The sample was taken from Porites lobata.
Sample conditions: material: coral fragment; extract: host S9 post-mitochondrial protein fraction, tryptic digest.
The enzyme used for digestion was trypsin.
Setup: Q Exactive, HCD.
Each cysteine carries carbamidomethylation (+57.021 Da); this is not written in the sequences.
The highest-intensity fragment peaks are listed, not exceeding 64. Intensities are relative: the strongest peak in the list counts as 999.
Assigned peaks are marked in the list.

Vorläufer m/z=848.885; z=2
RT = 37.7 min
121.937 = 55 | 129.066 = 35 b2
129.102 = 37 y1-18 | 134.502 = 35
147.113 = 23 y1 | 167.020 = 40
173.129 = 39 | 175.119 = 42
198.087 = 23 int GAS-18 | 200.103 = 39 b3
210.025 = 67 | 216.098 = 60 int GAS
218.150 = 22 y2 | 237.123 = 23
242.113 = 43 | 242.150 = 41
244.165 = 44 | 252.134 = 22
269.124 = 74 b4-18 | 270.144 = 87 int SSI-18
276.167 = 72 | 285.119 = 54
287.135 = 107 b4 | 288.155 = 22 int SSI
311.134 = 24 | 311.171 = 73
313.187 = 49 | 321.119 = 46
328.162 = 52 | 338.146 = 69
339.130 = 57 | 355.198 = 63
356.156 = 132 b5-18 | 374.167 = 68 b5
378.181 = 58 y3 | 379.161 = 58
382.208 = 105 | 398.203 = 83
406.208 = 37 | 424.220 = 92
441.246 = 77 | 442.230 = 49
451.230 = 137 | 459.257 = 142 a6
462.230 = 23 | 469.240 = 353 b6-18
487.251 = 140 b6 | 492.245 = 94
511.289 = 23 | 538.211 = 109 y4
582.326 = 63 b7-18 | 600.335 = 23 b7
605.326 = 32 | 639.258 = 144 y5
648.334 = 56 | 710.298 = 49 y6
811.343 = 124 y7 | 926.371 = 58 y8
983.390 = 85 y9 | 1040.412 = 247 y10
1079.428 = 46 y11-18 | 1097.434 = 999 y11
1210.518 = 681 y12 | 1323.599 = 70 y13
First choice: AGASSIIGGGDTATCCAK - very strong, 99%
PTMs: only the fixed ones
Elemental formula: C66H113N21O27S2
Share of listed intensity explained: 69%
Cleavages seen: 16 of 17
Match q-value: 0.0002
Protein: Phosphoglycerate kinase (PLOB_00032916, A0ABN8NYX7)
Observed mass: 1695.755 Da